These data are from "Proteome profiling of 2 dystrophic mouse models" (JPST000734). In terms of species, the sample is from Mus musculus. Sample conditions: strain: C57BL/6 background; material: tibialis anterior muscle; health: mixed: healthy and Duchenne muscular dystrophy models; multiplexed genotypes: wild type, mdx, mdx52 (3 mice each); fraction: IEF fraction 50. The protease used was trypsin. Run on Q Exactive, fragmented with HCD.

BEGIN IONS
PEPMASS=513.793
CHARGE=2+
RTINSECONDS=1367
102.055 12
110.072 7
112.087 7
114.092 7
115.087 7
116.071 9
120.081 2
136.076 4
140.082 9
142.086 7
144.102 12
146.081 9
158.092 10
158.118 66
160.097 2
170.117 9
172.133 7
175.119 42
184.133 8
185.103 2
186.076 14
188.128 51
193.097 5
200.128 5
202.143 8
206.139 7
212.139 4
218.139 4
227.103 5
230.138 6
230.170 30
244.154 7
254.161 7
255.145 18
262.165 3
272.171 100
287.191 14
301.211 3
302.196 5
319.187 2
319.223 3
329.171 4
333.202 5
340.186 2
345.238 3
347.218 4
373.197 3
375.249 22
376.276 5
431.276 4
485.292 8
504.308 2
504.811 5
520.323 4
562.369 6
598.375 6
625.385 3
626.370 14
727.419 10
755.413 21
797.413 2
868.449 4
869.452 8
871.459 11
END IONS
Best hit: (tmt)-GPEIEPR
P(correct): 70%
Not ruled out: (tmt)-PGLEEPR (20%)
The fragments do not clearly separate these candidates.
Peak assignments for the leading candidate: 272.171 (y(2)), 175.119 (y(1)), 230.170 (whole tag), 755.413 (b(5)), 255.145 (y(2)-NH3), 626.370 (b(4)), 287.191 (b(1)), 102.055 (Imm-E), 727.419 (a(5)), 158.092 (y(1)-NH3), 485.292 (a(3)), 112.087 (Imm-R-NH3), 254.161 (y(2)-H2O), 598.375 (a(4)), 340.186 (PEI internal)